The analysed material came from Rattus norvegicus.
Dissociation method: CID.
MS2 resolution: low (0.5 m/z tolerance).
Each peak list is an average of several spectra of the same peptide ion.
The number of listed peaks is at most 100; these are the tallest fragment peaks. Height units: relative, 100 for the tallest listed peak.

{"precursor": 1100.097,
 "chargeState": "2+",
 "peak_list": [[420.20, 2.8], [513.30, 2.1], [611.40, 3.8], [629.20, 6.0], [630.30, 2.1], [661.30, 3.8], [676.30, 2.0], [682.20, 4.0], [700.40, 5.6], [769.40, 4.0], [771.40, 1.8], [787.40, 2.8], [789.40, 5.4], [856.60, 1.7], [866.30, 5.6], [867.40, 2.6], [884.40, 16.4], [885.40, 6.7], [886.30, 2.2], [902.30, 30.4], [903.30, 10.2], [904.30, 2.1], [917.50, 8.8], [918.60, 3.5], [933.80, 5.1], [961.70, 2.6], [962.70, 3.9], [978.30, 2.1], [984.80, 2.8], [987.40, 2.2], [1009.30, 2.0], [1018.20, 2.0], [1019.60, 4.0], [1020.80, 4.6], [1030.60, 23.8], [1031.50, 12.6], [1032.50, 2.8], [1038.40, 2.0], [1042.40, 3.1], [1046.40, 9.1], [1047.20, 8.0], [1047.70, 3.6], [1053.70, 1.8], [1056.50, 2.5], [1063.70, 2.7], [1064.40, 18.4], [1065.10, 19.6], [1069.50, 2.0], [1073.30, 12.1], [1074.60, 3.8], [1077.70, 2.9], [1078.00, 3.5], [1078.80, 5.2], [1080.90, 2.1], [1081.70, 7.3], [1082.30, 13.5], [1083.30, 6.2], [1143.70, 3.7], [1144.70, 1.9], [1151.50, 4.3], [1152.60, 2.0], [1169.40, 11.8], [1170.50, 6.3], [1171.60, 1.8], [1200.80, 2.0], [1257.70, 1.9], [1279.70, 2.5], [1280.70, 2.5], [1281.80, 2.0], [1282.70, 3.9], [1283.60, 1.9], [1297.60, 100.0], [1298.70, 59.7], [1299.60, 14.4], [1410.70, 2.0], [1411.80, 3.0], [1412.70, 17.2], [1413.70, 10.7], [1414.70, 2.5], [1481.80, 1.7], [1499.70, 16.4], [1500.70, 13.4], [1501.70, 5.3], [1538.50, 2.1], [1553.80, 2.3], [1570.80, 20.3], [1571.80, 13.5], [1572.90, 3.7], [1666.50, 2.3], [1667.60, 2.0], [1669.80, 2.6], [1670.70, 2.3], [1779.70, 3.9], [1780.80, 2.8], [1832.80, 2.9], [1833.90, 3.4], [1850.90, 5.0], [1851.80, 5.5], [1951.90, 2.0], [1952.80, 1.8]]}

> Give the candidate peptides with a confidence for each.
LLSDTVASDPGILQQQLATTK (0.99)

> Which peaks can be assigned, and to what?
y4+ 420.20
y6+ 661.30
y7+ 789.40
y8+ 917.50
y9+ 1030.60
y10+ 1143.70
y12+ 1297.60
y13+ 1412.70
y14+ 1499.70
y15+ 1570.80
y16+ 1669.80
b6+ 629.20
b7+ 700.40
b8+ 787.40
b9+ 902.30
b11+ 1056.50
b12+ 1169.40
b13+ 1282.70
b14+ 1410.70
b17+ 1779.70
b18+ 1850.90
b19+ 1951.90
y7-H2O+ 771.40
y12-H2O+ 1279.70
y12-NH3+ 1280.70
y14-H2O+ 1481.80
y15-NH3+ 1553.80
b6-H2O+ 611.40
b7-H2O+ 682.20
b8-H2O+ 769.40
b9-H2O+ 884.40
b11-H2O+ 1038.40
b12-H2O+ 1151.50
b18-H2O+ 1832.80
b6+ M+1 630.30
b9-H2O+ M+1 885.40
b9+ M+1 903.30
y8+ M+1 918.60
y9+ M+1 1031.50
y10+ M+1 1144.70
b12-H2O+ M+1 1152.60
b12+ M+1 1170.50
y12-NH3+ M+1 1281.80
b13+ M+1 1283.60
y12+ M+1 1298.70
y13+ M+1 1413.70
y14+ M+1 1500.70
y15+ M+1 1571.80
y16+ M+1 1670.70
b17+ M+1 1780.80
b18+ M+1 1851.80
b19+ M+1 1952.80

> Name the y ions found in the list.
y4, y6, y7, y8, y9, y10, y12, y13, y14, y15 and y16.

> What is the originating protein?
Microtubule-actin cross-linking factor 1 (Macf1, D3ZHV2), residues 1958 to 1978.

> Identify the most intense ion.
The peak at m/z 1297.60 is the ion y12+, which here means the last 12 residues (PGILQQQLATTK), charge 1+.